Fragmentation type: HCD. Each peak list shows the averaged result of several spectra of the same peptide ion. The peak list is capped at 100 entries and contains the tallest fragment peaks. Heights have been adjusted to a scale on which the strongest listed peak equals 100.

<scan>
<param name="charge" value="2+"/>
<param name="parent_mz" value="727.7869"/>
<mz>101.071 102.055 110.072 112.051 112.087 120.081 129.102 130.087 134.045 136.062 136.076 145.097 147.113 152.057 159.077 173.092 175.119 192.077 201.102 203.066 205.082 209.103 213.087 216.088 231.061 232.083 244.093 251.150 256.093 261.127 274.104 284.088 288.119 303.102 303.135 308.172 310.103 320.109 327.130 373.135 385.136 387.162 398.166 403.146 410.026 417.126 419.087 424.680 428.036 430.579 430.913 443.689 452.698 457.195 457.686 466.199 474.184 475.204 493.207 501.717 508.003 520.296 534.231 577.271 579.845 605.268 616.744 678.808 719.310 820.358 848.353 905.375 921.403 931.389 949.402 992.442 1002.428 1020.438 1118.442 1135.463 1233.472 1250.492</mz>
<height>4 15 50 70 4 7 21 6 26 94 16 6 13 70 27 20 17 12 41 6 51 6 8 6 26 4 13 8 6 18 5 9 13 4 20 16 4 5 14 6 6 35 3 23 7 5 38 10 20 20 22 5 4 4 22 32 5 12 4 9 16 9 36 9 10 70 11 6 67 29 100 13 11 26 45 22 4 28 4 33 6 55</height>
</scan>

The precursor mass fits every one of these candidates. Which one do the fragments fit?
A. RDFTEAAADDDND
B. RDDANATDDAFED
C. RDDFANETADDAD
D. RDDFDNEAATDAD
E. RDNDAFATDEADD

RDDFANETADDAD, listed as C. Matched b and y ion counts: 1 for A, 2 for B, 14 for C, 7 for D and 4 for E.

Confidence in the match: 99%
Ions assigned: 102.055 -> immonium E | 112.087 -> immonium R-NH3 | 120.081 -> immonium F | 134.045 -> y1 | 145.097 -> int(TA-CO) | 173.092 -> int(TA) | 203.066 -> int(DD-CO) | 205.082 -> y2 | 231.061 -> int(DD) | 244.093 -> int(NE) | 288.119 -> int(TAD) | 320.109 -> y3 | 373.135 -> int(ADDA) | 387.162 -> b3 | 403.146 -> int(TADD) | 417.126 -> y4-H2O | 424.680 -> b7^2 | 466.199 -> b8-H2O^2 | 475.204 -> b8^2 | 501.717 -> b9-H2O^2 | 534.231 -> b4 | 577.271 -> a5 | 605.268 -> b5 | 616.744 -> b11-H2O^2 | 719.310 -> b6 | 820.358 -> a7 | 848.353 -> b7 | 921.403 -> a8 | 931.389 -> b8-H2O | 949.402 -> b8 | 992.442 -> a9 | 1002.428 -> b9-H2O | 1020.438 -> b9 | 1118.442 -> b10-NH3 | 1135.463 -> b10 | 1233.472 -> b11-NH3 | 1250.492 -> b11